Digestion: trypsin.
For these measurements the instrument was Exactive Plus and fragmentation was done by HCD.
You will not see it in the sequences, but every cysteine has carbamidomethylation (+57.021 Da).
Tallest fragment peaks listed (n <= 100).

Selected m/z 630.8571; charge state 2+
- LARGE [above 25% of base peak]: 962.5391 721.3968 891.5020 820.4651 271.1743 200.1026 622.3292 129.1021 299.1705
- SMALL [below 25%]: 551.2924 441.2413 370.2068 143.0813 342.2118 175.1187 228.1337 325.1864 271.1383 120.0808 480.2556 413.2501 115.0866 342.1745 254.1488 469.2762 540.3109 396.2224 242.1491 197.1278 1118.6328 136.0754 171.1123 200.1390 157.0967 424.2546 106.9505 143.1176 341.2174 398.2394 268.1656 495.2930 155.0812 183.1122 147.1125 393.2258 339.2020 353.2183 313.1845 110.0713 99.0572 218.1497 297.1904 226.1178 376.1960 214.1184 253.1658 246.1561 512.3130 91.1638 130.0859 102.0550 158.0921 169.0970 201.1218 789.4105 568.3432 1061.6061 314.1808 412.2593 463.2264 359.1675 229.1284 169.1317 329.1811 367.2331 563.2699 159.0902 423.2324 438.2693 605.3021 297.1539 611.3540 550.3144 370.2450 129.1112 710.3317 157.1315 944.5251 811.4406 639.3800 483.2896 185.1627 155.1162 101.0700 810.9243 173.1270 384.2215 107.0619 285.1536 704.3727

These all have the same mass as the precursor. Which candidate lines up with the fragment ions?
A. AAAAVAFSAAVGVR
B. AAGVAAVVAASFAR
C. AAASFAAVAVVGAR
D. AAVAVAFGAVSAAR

AAGVAAVVAASFAR (B). Compare the matched b and y ions: 6 for A, 19 for B, 5 for C and 9 for D.

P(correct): 0.99
Fragment ions:
115.09 a2
120.08 imm. F
129.10 int(GV-CO)
143.08 b2
143.12 int(VA-CO)
157.10 int(GV)
158.09 y1-NH3
171.11 int(VA)
175.12 y1
200.10 b3
228.13 int(AGV)
229.13 y2-NH3
242.15 int(VAA)
246.16 y2
271.17 a4
299.17 b4
329.18 int(VAAS)
341.22 int(VAAV)
342.21 a5
370.21 b5
376.20 y3-NH3
393.23 y3
413.25 a6
423.23 b6-H2O
441.24 b6
463.23 y4-NH3
480.26 y4
540.31 b7
551.29 y5
605.30 y6-NH3
622.33 y6
639.38 b8
704.37 y7-NH3
721.40 y7
820.47 y8
891.50 y9
944.53 y10-H2O
962.54 y10
1061.61 y11
1118.63 y12